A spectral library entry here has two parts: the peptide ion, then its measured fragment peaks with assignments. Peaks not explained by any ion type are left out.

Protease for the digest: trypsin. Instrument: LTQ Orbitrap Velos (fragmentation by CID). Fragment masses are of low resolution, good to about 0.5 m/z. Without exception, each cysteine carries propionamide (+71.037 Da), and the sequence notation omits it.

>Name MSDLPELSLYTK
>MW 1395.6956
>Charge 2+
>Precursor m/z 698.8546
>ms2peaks
pic 316.07 / 7 b3-H2O
pic 334.11 / 16 b3
pic 411.28 / 2 y3
pic 419.15 / 15 a4
pic 447.18 / 14 b4
pic 448.14 / 2 b4 13C
pic 475.98 / 4 y8++
pic 524.30 / 3 y4
pic 611.34 / 6 y5
pic 612.36 / 1 y5 13C
pic 673.44 / 2 b6
pic 674.51 / 1 b6 13C
pic 724.41 / 3 y6
pic 786.39 / 3 b7
pic 853.58 / 3 y7
pic 873.46 / 1 b8
pic 950.56 / 100 y8
pic 951.55 / 37 y8 13C
pic 1063.65 / 4 y9
pic 1064.66 / 2 y9 13C
pic 1149.58 / 2 b10
pic 1178.65 / 8 y10
pic 1179.67 / 3 y10 13C
pic 1265.65 / 3 y11
pic 1266.70 / 2 y11 13C
END
Confidence: confident, 99%

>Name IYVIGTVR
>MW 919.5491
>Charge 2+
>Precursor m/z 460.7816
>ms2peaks
pic 136.08 / 3 immonium Y
pic 175.10 / 2 y1
pic 249.16 / 33 a2
pic 274.19 / 7 y2
pic 277.16 / 33 b2
pic 322.81 / 3 y6++
pic 376.24 / 13 b3
pic 451.79 / 30 p-H2O++
pic 545.41 / 41 y5
pic 644.50 / 100 y6
pic 645.47 / 4 y6 13C
END
Confidence: confident, 99%

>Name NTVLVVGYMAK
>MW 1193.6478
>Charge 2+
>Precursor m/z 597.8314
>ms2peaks
pic 315.18 / 16 b3
pic 509.40 / 7 b5-H2O
pic 512.38 / 9 y4
pic 527.32 / 10 b5
pic 569.30 / 23 y5
pic 588.87 / 100 p-H2O++
pic 626.39 / 10 b6
pic 668.35 / 20 y6
pic 683.36 / 8 b7
pic 767.41 / 21 y7
pic 880.50 / 50 y8
pic 979.48 / 73 y9
pic 980.44 / 21 y9 13C
END
Confidence: confident, 98%

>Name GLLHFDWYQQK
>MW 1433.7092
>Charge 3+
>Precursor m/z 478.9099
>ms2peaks
pic 143.14 / 3 a2
pic 171.06 / 3 b2
pic 283.71 / 5 y4++
pic 342.37 / 3 b6++
pic 376.84 / 7 y5++
pic 385.24 / 4 y3-H2O
pic 403.26 / 13 y3
pic 404.26 / 2 y3 13C
pic 421.35 / 13 b4
pic 435.39 / 20 b7++
pic 516.87 / 13 b8++
pic 566.35 / 19 y4
pic 576.23 / 4 y8++
pic 581.09 / 4 b9++
pic 624.12 / 14 y9-H2O++
pic 633.08 / 100 y9++
pic 645.13 / 5 b10++
pic 683.39 / 5 b6
pic 684.52 / 1 b6 13C
pic 752.52 / 4 y5
pic 869.48 / 5 b7
pic 870.47 / 2 b7 13C
END
Confidence: confident, 99%